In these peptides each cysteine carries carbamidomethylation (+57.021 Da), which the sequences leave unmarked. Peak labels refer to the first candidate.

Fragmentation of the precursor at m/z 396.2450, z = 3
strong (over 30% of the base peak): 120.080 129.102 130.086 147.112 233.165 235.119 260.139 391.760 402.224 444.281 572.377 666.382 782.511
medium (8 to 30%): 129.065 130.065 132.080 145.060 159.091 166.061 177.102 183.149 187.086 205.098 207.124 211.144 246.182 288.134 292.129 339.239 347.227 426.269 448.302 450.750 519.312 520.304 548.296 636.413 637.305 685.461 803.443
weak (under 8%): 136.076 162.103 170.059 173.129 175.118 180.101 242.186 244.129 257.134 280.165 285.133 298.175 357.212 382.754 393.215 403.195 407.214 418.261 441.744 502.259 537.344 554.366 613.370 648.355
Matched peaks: [(147.112, "y1+"), (246.182, "y2+"), (347.227, "y3+"), (444.281, "y4+"), (572.377, "y5+"), (685.461, "y6+"), (782.511, "y7+"), (391.760, "y7++"), (448.302, "y8++"), (145.060, "b2+"), (292.129, "b3+"), (129.102, "y1-H2O+"), (130.086, "y1-NH3+"), (426.269, "y4-H2O+"), (554.366, "y5-H2O+"), (382.754, "y7-H2O++"), (177.102, "int GF-CO"), (183.149, "int IP-CO"), (205.098, "int GF"), (211.144, "int IP"), (242.186, "int LK"), (280.165, "int PTV-H2O"), (298.175, "int PTV"), (339.239, "int PLK"), (120.080, "imm. F")]
Peptide: SGFIPLKPTVK 0.99
PTMs: none | Intensity explained: 61% | Measured neutral mass: 1185.713 Da | Cleavage: one end was not made by the enzyme

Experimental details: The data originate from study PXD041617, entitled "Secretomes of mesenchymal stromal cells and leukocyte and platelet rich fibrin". Organism: Homo sapiens. Sample details: material: L-PRF conditioned medium; extract: conditioned medium, 3 kDa ultrafiltration. Enzyme: trypsin. Fragmentation by HCD; spectra measured on LTQ Orbitrap Elite.